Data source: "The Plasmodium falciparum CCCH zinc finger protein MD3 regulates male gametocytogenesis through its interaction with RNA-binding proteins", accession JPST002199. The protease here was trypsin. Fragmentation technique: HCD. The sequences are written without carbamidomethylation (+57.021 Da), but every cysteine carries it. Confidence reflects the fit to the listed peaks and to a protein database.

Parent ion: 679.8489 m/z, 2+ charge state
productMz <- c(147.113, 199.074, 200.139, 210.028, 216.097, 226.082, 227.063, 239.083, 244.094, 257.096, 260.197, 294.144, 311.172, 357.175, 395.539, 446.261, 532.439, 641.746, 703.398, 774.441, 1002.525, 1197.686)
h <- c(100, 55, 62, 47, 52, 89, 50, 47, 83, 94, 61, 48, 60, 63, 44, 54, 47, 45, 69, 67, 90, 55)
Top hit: ENINNATNDIIK (prob. 0.99)
Formula: C56H95N17O22
Precursor mass error: -0.4 ppm
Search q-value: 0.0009
Order not fixed by the main ion series: E1-N2, T7-I10
Explained peaks:
ion	m/z
y(1)	147.11
y(9)	1002.53
b(2)-H2O	226.08
b(2)	244.09
y(6)	703.40
y(7)	774.44
b(3)	357.18
y(2)	260.20
a(2)	216.10
b(2)-NH3	227.06